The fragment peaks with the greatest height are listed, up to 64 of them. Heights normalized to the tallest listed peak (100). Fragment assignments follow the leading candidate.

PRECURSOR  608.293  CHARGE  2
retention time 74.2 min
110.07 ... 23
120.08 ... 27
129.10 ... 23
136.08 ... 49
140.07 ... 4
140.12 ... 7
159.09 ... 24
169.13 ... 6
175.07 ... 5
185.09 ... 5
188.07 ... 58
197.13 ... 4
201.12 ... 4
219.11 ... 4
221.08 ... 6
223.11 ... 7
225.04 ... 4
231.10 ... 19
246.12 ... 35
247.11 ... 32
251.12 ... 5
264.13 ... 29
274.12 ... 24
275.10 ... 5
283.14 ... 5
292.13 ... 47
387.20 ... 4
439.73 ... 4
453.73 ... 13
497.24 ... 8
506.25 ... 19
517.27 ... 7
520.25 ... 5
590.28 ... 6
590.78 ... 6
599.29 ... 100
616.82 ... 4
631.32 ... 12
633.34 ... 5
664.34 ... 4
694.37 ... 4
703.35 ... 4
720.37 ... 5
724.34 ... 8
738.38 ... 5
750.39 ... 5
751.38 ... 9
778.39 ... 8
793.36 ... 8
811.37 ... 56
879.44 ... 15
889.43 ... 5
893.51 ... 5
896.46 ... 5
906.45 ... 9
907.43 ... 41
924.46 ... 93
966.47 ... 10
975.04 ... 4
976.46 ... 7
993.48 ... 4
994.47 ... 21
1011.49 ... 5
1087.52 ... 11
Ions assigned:
y5	724.34
y6	811.37
y8	1087.52
b2	292.13
b7	924.46
b8	1011.49
b8 2+	506.25
y6-H2O	793.36
b2-H2O	274.12
b2-NH3	275.10
b3-H2O	387.20
b5-NH3	631.32
b6-NH3	778.39
b7-H2O	906.45
b7-NH3	907.43
b7-H2O 2+	453.73
b8-H2O	993.48
b8-NH3	994.47
b8-H2O 2+	497.24
a2	264.13
a7	896.46
precursor-H2O 2+	599.29
internal LS	201.12
internal SRFE	520.25
immonium F	120.08
immonium Y	136.08
immonium W	159.09
Best candidate: QYLSRFESW (confident, 99%)
Mods: none
Molecular formula: C57H78N14O16
Matched intensity: 64%
Observed mass: 1214.571 Da

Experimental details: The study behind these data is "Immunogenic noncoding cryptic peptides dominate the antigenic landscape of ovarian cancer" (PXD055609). The specimen is from Homo sapiens. Conditions of this sample: clinical group: metastatic ovarian cancer; extract: HLA class I immunopeptidome. No protease was added before measurement. Instrument = Orbitrap Eclipse; fragmentation = HCD.